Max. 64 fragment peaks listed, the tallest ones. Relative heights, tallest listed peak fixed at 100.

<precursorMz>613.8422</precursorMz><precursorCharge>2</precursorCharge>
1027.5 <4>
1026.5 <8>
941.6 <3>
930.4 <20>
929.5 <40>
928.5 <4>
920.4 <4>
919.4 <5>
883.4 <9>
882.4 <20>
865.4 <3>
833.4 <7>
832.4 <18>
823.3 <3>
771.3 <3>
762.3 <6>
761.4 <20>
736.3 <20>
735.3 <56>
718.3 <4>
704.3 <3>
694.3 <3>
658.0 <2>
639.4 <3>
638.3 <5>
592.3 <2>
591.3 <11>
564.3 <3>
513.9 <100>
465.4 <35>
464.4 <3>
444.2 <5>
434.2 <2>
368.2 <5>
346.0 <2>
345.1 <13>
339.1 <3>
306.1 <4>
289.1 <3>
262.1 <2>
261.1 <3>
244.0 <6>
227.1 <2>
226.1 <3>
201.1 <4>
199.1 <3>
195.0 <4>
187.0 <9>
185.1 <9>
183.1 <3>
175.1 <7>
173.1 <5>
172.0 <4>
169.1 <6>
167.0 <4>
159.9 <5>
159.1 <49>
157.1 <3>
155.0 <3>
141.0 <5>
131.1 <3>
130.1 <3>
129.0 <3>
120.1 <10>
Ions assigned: {"y1": 185.1, "y4": 444.2, "y5": 591.3, "y6": 704.3, "y7": 761.4, "y8": 832.4, "y9": 929.5, "y9(2+)": 465.4, "y10": 1026.5, "y10(2+)": 513.9, "b2": 201.1, "y1-H2O": 167.0, "b2-H2O": 183.1, "a2": 173.1, "Imm-F": 120.1, "y5 iso1": 592.3, "y7 iso1": 762.3, "y8 iso1": 833.4, "y9 iso1": 930.4, "y10 iso1": 1027.5}
Best match: LSPPAGLFTSAR[Label:13C(6)15N(4)]
Match probability: 99%
Mods: a heavy SILAC label on R12; Formula: C49[13C]6H89N11[15N]4O16; Share of listed intensity explained: 50%; Bonds covered: 8 of 11; From protein: Signal transducer and activator of transcription 5A (STAT5A, P42229); Residues: 779-790; Observed mass: 1225.670 Da; Stretches of unproven order: L1-S2, T9-A11

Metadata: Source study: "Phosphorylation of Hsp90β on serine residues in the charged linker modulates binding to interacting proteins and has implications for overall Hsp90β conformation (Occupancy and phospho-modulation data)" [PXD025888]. This one is from Homo sapiens. MS/MS acquired on Orbitrap Fusion. Low-resolution MS/MS; allow 0.5 m/z on fragment masses.